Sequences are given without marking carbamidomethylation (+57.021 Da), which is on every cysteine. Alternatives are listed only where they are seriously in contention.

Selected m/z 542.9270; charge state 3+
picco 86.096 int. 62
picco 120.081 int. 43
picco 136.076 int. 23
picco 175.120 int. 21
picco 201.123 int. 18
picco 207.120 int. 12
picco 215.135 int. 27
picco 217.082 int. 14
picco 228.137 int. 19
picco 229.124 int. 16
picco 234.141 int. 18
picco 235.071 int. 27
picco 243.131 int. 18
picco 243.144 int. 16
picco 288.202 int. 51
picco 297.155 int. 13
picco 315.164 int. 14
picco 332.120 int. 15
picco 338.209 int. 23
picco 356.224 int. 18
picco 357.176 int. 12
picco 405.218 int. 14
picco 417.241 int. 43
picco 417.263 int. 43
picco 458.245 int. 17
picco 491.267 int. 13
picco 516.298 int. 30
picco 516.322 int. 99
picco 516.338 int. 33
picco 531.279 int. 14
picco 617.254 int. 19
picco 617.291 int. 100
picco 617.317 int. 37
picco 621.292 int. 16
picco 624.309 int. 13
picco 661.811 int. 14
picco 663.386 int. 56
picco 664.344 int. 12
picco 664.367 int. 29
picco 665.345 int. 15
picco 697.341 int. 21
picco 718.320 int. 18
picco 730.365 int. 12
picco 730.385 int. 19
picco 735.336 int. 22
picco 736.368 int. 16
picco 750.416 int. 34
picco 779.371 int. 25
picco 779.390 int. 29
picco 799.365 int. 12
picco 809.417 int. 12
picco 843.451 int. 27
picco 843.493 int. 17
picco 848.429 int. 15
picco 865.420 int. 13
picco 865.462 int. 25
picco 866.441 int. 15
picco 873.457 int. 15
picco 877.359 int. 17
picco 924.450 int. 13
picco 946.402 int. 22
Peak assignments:
175.120	y1 +R
288.202	y2 +I
417.241	y3 +E
516.322	y4 +V
663.386	y5 +F
750.416	y6 +S
865.462	y7 +D
228.137	b2 +LN
315.164	b3 +S
877.359	b9
848.429	y7-NH3
297.155	b3-H2O
86.096	L/I immonium
120.081	F immonium
Possible sequences:
1. LNSSGSSEDSFVEIR (prob. 0.99)
PTMs: none
Chemical formula: C67H107N19O28
Error: +3.6 ppm
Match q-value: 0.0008
Protein: Optineurin (OPTN, Q96CV9)
Residues: 168-182
Observed mass: 1625.759 Da
Order taken from the database: L1-N2, S4-E8

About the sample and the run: Taxonomy: Homo sapiens. Proteolysis was carried out with trypsin. Data were collected on TripleTOF 5600.